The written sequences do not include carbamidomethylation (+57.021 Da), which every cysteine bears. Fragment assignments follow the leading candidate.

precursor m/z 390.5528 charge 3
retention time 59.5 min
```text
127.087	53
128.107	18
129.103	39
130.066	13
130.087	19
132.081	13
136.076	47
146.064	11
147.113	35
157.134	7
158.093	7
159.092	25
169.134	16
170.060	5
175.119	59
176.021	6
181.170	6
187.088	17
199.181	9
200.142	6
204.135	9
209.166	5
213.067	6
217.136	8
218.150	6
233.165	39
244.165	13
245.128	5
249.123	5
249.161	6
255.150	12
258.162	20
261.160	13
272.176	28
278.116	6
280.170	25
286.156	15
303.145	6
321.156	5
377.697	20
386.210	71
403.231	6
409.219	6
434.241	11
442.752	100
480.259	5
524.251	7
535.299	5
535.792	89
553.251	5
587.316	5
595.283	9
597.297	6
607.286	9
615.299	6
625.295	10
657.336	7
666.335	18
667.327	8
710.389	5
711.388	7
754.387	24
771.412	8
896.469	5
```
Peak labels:
  175.119 y1 +R
  403.231 y3 +VE
  280.170 y4++ +R
  771.412 y6 +PD
  386.210 y6++
  442.752 y7++ +L
  535.792 y8++ +W
  286.156 b2 +VW
  158.093 y1-NH3
  657.336 y5-NH3
  754.387 y6-NH3
  377.697 y6-NH3++
  434.241 y7-NH3++
  258.162 a2
  597.297 internal-PDRVE
  159.092 immonium W
Candidate: VWLPDRVER (almost certain, 99%)
Modifications: none
Bond coverage: 6 of 8
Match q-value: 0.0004
Precursor neutral mass: 1168.637 Da
Stretches of unproven order: P4-D5, V7-E8

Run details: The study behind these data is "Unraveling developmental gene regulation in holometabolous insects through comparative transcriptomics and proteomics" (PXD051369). The sample was taken from Bombyx mori. The sample: material: whole animal; time: pupa, day 3 post-pupation; stage: pupa. Protease used: trypsin. Instrument: Orbitrap Exploris 480, HCD.